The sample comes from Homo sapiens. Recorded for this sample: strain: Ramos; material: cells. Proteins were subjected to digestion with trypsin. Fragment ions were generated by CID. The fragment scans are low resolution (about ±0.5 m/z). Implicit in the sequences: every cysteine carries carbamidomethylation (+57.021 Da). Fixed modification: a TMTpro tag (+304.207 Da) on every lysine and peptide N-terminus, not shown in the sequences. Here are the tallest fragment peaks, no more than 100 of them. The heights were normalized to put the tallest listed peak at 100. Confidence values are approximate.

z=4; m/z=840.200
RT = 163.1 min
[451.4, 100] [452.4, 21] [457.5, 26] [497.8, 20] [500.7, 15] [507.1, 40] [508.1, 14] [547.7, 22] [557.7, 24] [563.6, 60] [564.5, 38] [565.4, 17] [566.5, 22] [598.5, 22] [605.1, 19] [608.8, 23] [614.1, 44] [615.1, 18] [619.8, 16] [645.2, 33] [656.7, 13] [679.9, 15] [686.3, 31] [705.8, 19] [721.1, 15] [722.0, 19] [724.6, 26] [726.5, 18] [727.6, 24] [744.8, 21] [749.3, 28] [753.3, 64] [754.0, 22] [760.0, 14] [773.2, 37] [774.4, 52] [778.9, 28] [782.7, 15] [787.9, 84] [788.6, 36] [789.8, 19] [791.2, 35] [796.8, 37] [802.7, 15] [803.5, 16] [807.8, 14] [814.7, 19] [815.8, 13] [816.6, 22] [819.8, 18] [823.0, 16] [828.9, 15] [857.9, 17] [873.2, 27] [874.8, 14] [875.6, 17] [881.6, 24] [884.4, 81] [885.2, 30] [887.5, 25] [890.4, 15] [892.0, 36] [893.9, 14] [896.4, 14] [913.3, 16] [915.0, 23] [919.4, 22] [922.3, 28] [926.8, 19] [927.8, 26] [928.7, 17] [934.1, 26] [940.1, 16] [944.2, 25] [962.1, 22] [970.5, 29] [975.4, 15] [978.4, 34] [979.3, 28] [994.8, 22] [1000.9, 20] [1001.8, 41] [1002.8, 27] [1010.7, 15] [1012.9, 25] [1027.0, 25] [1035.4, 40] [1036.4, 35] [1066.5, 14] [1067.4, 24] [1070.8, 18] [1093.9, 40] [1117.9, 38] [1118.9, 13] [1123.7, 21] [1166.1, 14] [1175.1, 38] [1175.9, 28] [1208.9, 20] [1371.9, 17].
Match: ADIPLVVLYDTSGEDDININATCLK (99%)
Theoretical neutral mass: 3356.7671 Da
Explained intensity: 18%
Bonds covered: 8 of 24
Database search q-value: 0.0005
Species: Homo sapiens
Precursor neutral mass: 3356.771 Da
Order taken from the database: A1-Y9, G13-N18, A21-L24
Fragment matches: 451.4 y1; 884.4 y13 2+; 1035.4 y16 2+; 1175.1 b19 2+; 1117.9 b18 2+; 796.8 b12 2+; 978.4 y15 2+; 927.8 y14 2+; 1123.7 y7; 452.4 y1 iso1; 1010.7 y6; 896.4 y5